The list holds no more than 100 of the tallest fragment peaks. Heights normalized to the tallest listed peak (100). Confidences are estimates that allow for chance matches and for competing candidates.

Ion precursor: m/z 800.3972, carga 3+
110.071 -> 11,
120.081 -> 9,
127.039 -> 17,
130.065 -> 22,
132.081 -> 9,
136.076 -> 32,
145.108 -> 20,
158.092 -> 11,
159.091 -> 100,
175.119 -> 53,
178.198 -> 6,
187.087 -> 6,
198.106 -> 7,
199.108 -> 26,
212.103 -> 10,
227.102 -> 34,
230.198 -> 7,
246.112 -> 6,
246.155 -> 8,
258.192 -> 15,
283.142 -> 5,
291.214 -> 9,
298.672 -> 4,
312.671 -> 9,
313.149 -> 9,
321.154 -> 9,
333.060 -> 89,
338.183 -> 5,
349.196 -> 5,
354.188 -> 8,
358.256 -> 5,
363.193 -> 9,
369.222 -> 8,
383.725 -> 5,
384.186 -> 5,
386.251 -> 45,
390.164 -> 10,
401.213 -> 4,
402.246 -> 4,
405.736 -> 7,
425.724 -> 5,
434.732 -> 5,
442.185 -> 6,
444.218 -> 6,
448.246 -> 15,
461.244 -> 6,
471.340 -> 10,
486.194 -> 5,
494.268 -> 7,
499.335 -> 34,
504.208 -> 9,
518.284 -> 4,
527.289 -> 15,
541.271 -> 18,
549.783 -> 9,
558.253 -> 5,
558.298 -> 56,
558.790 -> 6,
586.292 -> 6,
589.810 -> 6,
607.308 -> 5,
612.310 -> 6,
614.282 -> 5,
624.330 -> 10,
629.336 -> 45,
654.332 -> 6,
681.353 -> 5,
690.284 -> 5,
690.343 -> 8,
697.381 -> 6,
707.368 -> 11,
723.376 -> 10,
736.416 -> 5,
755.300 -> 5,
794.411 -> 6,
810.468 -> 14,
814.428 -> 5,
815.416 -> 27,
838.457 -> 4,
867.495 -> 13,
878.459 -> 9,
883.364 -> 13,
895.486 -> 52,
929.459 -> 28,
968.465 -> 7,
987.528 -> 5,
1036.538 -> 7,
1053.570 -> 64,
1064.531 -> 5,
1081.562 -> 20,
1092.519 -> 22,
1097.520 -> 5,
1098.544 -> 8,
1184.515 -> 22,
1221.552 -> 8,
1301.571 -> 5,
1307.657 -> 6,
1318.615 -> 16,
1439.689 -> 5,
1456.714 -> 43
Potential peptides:
1. [+144.1021]-RHGETLGWPEYNWAPNTAR (prob. 99%)
Elemental formula: C105[13C]3H155N32[15N]O30
Mass error: +0.4 ppm
Share of listed intensity explained: 59%
Bond coverage: 14 of 18
From protein: Angiotensin-converting enzyme (Ace, P09470)
Neutral mass: 2398.170 Da
Residues the ladder does not order: R1-E4, N16-T17
Matched peaks: 110.071: imm. H, 136.076: imm. Y, 145.108: tag ion, 158.092: y1-NH3, 159.091: imm. W, 175.119: y1, 199.108: int. PE-CO, 212.103: int. PN, 227.102: int. PE, 246.155: y2, 312.671: b4^2, 313.149: int. PNT, 354.188: b5-H2O^2, 363.193: b5^2, 384.186: int. APNT, 390.164: int. PEY, 444.218: y4-NH3, 448.246: b7^2, 461.244: y4, 504.208: int. PEYN, 541.271: y5-NH3, 558.298: y5, 589.810: b9^2, 607.308: b4-NH3, 612.310: y6-NH3, 624.330: b4, 629.336: y6, 654.332: b10^2, 690.284: int. PEYNW, 707.368: b5-H2O, 810.468: a6, 815.416: y7, 838.457: b6, 867.495: a7, 878.459: b7-NH3, 895.486: b7, 929.459: y8, 1053.570: a8, 1064.531: b8-NH3, 1081.562: b8, 1092.519: y9, 1221.552: y10, 1301.571: y11-NH3, 1307.657: b10, 1318.615: y11

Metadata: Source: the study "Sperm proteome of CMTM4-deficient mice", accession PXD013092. The biological source of the sample is Mus musculus. Sample details: material: sperm; itraq mix: Cmtm4 knockout and wild type. Proteolytic enzyme: trypsin. Acquisition instrument: Q Exactive.